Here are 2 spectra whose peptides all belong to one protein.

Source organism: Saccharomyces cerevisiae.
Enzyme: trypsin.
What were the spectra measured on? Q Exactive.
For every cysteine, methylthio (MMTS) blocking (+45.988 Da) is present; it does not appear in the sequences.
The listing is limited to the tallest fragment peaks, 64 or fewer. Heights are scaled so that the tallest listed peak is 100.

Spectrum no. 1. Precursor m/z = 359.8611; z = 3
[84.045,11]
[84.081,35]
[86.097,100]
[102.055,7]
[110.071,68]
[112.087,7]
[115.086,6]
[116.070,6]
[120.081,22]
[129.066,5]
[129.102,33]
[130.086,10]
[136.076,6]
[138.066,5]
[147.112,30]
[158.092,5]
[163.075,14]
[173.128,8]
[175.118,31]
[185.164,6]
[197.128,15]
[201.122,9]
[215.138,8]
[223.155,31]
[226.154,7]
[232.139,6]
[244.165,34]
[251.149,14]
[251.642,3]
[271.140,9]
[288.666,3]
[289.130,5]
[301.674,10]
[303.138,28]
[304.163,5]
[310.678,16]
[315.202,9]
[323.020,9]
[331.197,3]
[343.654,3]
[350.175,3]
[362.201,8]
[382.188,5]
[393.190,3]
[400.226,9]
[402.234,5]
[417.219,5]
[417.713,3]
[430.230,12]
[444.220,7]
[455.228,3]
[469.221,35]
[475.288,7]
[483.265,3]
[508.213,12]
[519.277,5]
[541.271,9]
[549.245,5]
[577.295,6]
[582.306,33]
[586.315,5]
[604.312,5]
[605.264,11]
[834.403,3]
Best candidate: RKDTFDAPK, probability 0.99
Peaks accounted for:
* 84.081 = immonium K-NH3
* 112.087 = immonium R-NH3
* 120.081 = immonium F
* 129.102 = y1-H2O
* 130.086 = y1-NH3
* 147.112 = y1
* 226.154 = y2-H2O
* 244.165 = y2
* 315.202 = y3
* 382.188 = b6(2+)
* 400.226 = b3
* 417.713 = b7(2+)
* 430.230 = y4
* 483.265 = b4-H2O
* 577.295 = y5
* 834.403 = b7

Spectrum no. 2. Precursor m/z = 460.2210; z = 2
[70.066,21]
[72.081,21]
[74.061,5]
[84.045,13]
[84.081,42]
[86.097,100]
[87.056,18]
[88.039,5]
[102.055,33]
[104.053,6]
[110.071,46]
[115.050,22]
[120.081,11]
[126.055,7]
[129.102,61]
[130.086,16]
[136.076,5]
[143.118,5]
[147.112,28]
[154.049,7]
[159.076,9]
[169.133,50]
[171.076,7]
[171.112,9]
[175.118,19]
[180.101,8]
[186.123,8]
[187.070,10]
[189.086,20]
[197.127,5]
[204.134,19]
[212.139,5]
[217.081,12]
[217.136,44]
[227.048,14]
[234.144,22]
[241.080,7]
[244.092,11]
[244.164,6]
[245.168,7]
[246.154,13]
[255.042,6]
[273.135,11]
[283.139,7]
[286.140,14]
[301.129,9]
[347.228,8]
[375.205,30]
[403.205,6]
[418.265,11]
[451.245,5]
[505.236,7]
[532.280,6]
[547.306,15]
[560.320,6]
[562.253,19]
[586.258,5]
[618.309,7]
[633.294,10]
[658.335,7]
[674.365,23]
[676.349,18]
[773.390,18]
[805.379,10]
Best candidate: GGEEEALSK, probability 0.99
Peaks accounted for:
* 84.045 = immonium E-H2O
* 84.081 = immonium K-NH3
* 86.097 = immonium L/I
* 87.056 = a2
* 102.055 = immonium E
* 115.050 = b2
* 129.102 = y1-H2O
* 130.086 = y1-NH3
* 147.112 = y1
* 234.144 = y2
* 244.092 = b3
* 347.228 = y3
* 418.265 = y4
* 547.306 = y5
* 658.335 = y6-H2O
* 676.349 = y6

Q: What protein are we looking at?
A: mRNA-binding protein PUF2 (PUF2, Q12221).

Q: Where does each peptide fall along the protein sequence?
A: RKDTFDAPK (544-552), GGEEEALSK (787-795).

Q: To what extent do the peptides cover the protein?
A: 18 out of 1075 residues (2%).